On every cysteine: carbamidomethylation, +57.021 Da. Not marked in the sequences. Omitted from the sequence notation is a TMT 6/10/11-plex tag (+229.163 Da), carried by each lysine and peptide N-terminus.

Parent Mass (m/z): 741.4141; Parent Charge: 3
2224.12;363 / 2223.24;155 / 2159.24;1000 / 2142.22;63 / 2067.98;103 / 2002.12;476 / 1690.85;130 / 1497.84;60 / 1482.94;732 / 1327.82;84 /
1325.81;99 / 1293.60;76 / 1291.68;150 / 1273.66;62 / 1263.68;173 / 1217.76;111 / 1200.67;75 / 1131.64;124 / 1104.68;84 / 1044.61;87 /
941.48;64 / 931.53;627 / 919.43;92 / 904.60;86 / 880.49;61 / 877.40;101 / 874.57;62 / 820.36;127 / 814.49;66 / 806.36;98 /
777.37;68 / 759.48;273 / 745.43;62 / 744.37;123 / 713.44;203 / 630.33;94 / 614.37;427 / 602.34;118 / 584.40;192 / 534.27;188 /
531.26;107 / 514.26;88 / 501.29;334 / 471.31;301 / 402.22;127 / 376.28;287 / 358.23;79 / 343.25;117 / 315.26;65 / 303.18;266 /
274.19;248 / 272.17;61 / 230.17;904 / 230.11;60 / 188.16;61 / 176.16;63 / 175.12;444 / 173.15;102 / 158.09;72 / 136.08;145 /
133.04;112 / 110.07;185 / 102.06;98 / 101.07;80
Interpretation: GDEVM(+15.99)VELAENGKK
Reliability: 90%
Formula: C87[13C]12H167N20[15N]3O31S; Precursor mass error: -1.3 ppm; Explained intensity: 18%; Bond coverage: 8 of 13; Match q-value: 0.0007; Precursor neutral mass: 2221.220 Da
Annotated peaks: [(102.06, "imm(E)"), (230.17, "tag ion"), (376.28, "y1"), (402.22, "b2"), (531.26, "b3"), (602.34, "a4"), (630.33, "b4"), (777.37, "b5"), (904.60, "y4"), (941.48, "b7-CH4SO"), (1104.68, "y6"), (1217.76, "y7")]

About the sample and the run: The sample was sourced from Homo sapiens. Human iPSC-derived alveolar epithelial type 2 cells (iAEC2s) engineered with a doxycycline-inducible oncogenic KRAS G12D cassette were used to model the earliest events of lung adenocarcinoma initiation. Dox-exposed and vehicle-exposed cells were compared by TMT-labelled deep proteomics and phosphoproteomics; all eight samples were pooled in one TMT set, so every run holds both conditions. Conditions of this sample: strain: iPSC line with NKX2-1 GFP and SFTPC tdTomato reporters; material: iPSC-derived alveolar epithelial type 2 cells; genotype: doxycycline-inducible KRAS G12D in AAVS1; extract: whole proteome; tmt mix: doxycycline vs vehicle. The enzyme used for digestion was trypsin. Acquired on Q Exactive HF-X. The peak lists were processed by MaxQuant, which moves fragments of known charge to their 1+ m/z.